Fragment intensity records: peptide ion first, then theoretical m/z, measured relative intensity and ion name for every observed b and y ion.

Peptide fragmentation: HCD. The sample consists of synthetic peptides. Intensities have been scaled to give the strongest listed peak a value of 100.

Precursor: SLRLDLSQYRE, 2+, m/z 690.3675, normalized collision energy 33
{1023.511, 50.0} (y8+);{913.510, 50.0} (b8+);{910.427, 50.0} (y7+);{795.400, 100.0} (y6+);{682.315, 25.0} (y5+);{616.841, 50.0} (b10++);{585.336, 100.0} (b5+);{357.224, 25.0} (b3+)
{201.123, 25.0} (b2+);{148.060, 25.0} (y1+)

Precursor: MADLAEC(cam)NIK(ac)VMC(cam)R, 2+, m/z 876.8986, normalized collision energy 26
{1550.712, 6.0} (y12+);{1435.685, 11.0} (y11+);{1322.601, 82.0} (y10+);{1287.607, 15.0} (b11+);{1251.564, 100.0} (y9+);{1122.522, 77.0} (y8+);{1018.433, 13.0} (b9+);{962.491, 34.0} (y7+)
{848.448, 23.0} (y6+);{735.364, 64.0} (y5+);{718.346, 6.0} (y11++);{631.276, 16.0} (b6+);{565.258, 47.0} (y4+);{502.233, 23.0} (b5+);{466.190, 71.0} (y3+);{431.196, 19.0} (b4+)
{335.150, 31.0} (y2+);{318.112, 72.0} (b3+);{203.085, 5.0} (b2+);{175.119, 7.0} (y1+)

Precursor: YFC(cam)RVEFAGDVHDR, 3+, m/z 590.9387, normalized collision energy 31
{1344.604, 1.0} (b11+);{1245.536, 13.0} (b10+);{1144.538, 2.0} (y10+);{1130.509, 2.0} (b9+);{1073.487, 6.0} (b8+);{1045.470, 6.0} (y9+);{1002.450, 15.0} (b7+);{916.427, 17.0} (y8+)
{855.382, 41.0} (b6+);{804.373, 72.0} (y13++);{798.849, 1.0} (b13++);{769.359, 39.0} (y7+);{730.839, 100.0} (y12++);{726.339, 6.0} (b5+);{698.322, 79.0} (y6+);{650.823, 8.0} (y11++)
{641.300, 17.0} (y5+);{627.271, 8.0} (b4+);{623.271, 4.0} (b10++);{537.247, 6.0} (b8++);{526.273, 43.0} (y4+);{523.239, 5.0} (y9++);{501.729, 5.0} (b7++);{458.717, 7.0} (y8++)
{428.195, 20.0} (b6++);{427.205, 35.0} (y3+);{385.183, 17.0} (y7++);{363.673, 3.0} (b5++);{349.664, 27.0} (y6++);{321.154, 7.0} (y5++);{314.139, 4.0} (b4++);{311.139, 10.0} (b2+)
{290.146, 11.0} (y2+);{263.640, 21.0} (y4++);{214.106, 20.0} (y3++);{175.119, 31.0} (y1+)

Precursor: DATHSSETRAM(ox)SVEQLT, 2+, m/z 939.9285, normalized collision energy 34
{1454.679, 21.0} (y13+);{1389.606, 6.0} (b13+);{1367.647, 8.0} (y12+);{1203.506, 8.0} (b11+);{1151.573, 8.0} (y10+);{985.433, 11.0} (b9+);{880.399, 18.0} (b16++);{823.857, 100.0} (b15++)
{796.373, 7.0} (y14++);{759.828, 93.0} (b14++);{727.843, 52.0} (y13++);{695.307, 27.0} (b13++);{645.773, 36.0} (b12++);{602.257, 19.0} (b11++);{599.242, 5.0} (b6+);{528.739, 9.0} (b10++)
{512.210, 44.0} (b5+);{493.220, 4.0} (b9++);{425.178, 54.0} (b4+);{361.208, 6.0} (y3+);{288.119, 6.0} (b3+);{233.150, 18.0} (y2+);{187.071, 19.0} (b2+);{120.066, 18.0} (y1+)

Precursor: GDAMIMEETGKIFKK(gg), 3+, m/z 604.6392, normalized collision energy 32
{1324.693, 9.0} (y10+);{1193.652, 19.0} (y9+);{1064.610, 20.0} (y8+);{935.567, 21.0} (y7+);{834.520, 24.0} (y6+);{820.431, 14.0} (y13++);{784.912, 16.0} (y12++);{777.498, 8.0} (y5+)
{719.392, 82.0} (y11++);{662.850, 100.0} (y10++);{649.403, 21.0} (y4+);{597.330, 35.0} (y9++);{536.319, 29.0} (y3+);{532.809, 14.0} (y8++);{488.217, 4.0} (b5+);{468.287, 9.0} (y7++)
{389.251, 24.0} (y2+);{375.133, 15.0} (b4+);{261.156, 80.0} (y1+);{244.093, 72.0} (b3+);{173.056, 23.0} (b2+)

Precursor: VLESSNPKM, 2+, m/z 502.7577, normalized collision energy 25
{905.440, 18.0} (y8+);{792.356, 100.0} (y7+);{663.313, 24.0} (y6+);{630.309, 1.0} (b6+);{576.281, 5.0} (y5+);{489.249, 2.0} (y4+);{453.223, 8.0} (y8++);{375.206, 9.0} (y3+)
{342.202, 6.0} (b3+);{213.160, 38.0} (b2+);{150.058, 2.0} (y1+)

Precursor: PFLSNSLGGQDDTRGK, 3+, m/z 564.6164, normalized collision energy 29
{1334.630, 1.0} (y13+);{1133.555, 4.0} (y11+);{1116.532, 1.0} (b11+);{1046.522, 6.0} (y10+);{933.438, 50.0} (y9+);{876.417, 14.0} (y8+);{819.396, 8.0} (y7+);{797.895, 57.0} (y15++)
{759.404, 1.0} (b7+);{724.360, 100.0} (y14++);{691.337, 20.0} (y6+);{667.818, 59.0} (y13++);{646.320, 16.0} (b6+);{624.302, 13.0} (y12++);{576.310, 10.0} (y5+);{567.281, 9.0} (y11++)
{559.287, 7.0} (b5+);{523.765, 9.0} (y10++);{467.223, 23.0} (y9++);{461.283, 14.0} (y4+);{445.245, 3.0} (b4+);{438.712, 11.0} (y8++);{410.201, 5.0} (y7++);{358.213, 8.0} (b3+)
{346.172, 4.0} (y6++);{288.659, 2.0} (y5++);{245.128, 36.0} (b2+);{231.145, 6.0} (y4++);{204.134, 3.0} (y2+);{147.113, 7.0} (y1+)

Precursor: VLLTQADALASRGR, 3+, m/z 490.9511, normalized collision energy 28
{686.389, 15.0} (y13++);{629.847, 100.0} (y12++);{573.305, 49.0} (y11++);{522.781, 15.0} (y10++);{458.752, 6.0} (y9++);{423.233, 2.0} (y8++);{365.720, 6.0} (y7++);{326.244, 2.0} (b3+)
{213.160, 17.0} (b2+)

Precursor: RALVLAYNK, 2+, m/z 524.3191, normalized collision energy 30
{901.525, 48.0} (b8+);{891.530, 4.0} (y8+);{787.482, 90.0} (b7+);{624.419, 100.0} (b6+);{608.340, 5.0} (y5+);{553.382, 40.0} (b5+);{495.256, 15.0} (y4+);{440.298, 22.0} (b4+)
{424.219, 22.0} (y3+);{341.230, 6.0} (b3+);{312.713, 7.0} (b6++);{261.156, 62.0} (y2+);{147.113, 38.0} (y1+)

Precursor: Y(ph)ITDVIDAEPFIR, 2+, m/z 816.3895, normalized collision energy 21
{1457.660, 5.0} (b12+);{1275.658, 28.0} (y11+);{1174.610, 23.0} (y10+);{1100.455, 41.0} (b9+);{1059.583, 19.0} (y9+);{971.412, 20.0} (b8+);{960.515, 100.0} (y8+);{900.375, 10.0} (b7+)
{847.431, 93.0} (y7+);{785.348, 43.0} (b6+);{732.404, 20.0} (y6+);{672.264, 74.0} (b5+);{661.367, 38.0} (y5+);{638.333, 21.0} (y11++);{573.196, 24.0} (b4+);{532.324, 75.0} (y4+)
{458.169, 17.0} (b3+);{435.271, 1.0} (y3+);{357.121, 22.0} (b2+);{288.203, 2.0} (y2+);{175.119, 11.0} (y1+)

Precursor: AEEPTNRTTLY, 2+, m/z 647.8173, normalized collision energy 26
{1113.553, 15.0} (b10+);{1094.548, 20.0} (y9+);{1000.469, 24.0} (b9+);{965.505, 100.0} (y8+);{899.422, 6.0} (b8+);{868.452, 8.0} (y7+);{767.405, 7.0} (y6+);{653.362, 5.0} (y5+)
{557.280, 19.0} (b10++);{547.777, 9.0} (y9++);{500.738, 6.0} (b9++);{483.256, 52.0} (y8++);{330.130, 20.0} (b3+);{295.165, 19.0} (y2+);{201.087, 57.0} (b2+);{182.081, 26.0} (y1+)